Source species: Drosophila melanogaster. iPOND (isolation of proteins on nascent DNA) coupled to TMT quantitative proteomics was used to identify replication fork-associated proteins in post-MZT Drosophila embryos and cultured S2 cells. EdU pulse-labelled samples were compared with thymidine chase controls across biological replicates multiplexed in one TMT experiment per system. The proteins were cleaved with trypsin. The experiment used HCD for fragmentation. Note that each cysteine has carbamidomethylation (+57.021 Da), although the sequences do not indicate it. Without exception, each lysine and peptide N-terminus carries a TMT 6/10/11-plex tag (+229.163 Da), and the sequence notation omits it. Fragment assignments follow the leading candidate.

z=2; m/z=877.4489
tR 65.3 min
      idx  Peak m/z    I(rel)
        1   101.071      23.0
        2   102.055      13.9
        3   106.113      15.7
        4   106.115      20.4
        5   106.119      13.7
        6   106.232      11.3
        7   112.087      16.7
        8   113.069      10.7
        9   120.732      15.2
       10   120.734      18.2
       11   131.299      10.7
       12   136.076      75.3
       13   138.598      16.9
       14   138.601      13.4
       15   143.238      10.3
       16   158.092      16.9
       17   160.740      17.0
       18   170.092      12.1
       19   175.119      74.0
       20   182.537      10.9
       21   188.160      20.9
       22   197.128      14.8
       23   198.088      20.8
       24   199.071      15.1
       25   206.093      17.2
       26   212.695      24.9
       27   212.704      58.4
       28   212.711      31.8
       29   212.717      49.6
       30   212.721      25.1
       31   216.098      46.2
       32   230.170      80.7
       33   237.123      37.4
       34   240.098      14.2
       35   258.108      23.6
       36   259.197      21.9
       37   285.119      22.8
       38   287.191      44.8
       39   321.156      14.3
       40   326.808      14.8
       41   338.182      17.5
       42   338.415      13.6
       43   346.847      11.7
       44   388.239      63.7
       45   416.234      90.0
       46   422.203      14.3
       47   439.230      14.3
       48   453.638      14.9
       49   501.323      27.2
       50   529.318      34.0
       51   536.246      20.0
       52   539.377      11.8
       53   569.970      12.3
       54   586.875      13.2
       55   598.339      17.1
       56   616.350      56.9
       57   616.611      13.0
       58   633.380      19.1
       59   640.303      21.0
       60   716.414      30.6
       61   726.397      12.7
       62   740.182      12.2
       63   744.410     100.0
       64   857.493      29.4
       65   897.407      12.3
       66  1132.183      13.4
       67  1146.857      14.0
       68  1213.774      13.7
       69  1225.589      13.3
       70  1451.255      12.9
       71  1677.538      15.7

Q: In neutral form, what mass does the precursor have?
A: By the relation M = (m/z − 1.00728) × 2, M is 1752.883 Da.

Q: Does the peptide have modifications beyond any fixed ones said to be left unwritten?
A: No, there is none to report.

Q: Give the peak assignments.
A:
175.119	y_1 +R
338.182	y_2 +Y
439.230	y_3 +T
640.303	y_5 +SN
897.407	y_7 +QE
1225.589	y_10 +SQI
287.191	b_1 +G
416.234	b_2 +E
529.318	b_3 +L
616.350	b_4 +S
744.410	b_5 +Q
857.493	b_6 +I
158.092	y_1-NH3
321.156	y_2-NH3
422.203	y_3-NH3
536.246	y_4-NH3
598.339	b_4-H2O
726.397	b_5-H2O
259.197	a_1
388.239	a_2
501.323	a_3
716.414	a_5
198.088	SQ-H2O internal
216.098	SQ internal
240.098	QE-H2O internal
258.108	QE internal
101.071	imm Q
102.055	imm E
112.087	imm R-NH3
136.076	imm Y
230.170	tag ion

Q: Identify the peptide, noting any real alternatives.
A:
#1 GELSQIQESNTYR 99%

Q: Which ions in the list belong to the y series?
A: y1, y2, y3, y5, y7 and y10.